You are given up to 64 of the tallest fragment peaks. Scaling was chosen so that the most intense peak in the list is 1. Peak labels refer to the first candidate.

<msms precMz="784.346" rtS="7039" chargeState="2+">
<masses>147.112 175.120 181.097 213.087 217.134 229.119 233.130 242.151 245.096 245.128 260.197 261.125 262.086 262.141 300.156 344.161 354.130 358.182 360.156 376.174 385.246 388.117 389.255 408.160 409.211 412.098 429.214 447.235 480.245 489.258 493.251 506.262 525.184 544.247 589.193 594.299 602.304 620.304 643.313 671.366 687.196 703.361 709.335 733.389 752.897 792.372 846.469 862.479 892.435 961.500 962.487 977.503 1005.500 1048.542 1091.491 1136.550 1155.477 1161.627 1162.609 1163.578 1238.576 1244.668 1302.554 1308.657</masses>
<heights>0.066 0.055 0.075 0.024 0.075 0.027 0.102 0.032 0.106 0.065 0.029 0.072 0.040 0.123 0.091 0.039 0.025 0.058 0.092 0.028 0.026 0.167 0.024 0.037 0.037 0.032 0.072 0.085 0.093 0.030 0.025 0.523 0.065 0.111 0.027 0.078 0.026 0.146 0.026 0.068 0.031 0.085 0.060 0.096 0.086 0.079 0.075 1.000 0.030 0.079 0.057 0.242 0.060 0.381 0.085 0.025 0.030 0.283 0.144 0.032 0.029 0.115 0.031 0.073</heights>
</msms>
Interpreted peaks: 147.112: y1 | 262.141: y2 | 360.156: int. PFD | 388.117: b3-H2O | 409.211: y3 | 506.262: y4 | 589.193: b5-H2O | 620.304: y5 | 733.389: y6 | 846.469: y7 | 961.500: y8 | 1048.542: y9
Assignment: EEM(ox)NSDLLNPFDK
Estimated confidence: probable
Next best: none found
Modified residues: oxidation on M3
Chemical formula: C66H102N16O26S
Bond coverage: 9 of 12
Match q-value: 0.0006
Protein: HD family phosphohydrolase (B9G79_07580, A0A1Z3N7M0)
Species: Bdellovibrio bacteriovorus

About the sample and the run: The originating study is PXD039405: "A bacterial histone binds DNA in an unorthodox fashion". Sample details: organism: Bdellovibrio bacteriovorus; material: cells; extract: whole cell extract; method: Q Exactive, HCD, 120 min gradient. Digested with trypsin. Ions fragmented via HCD.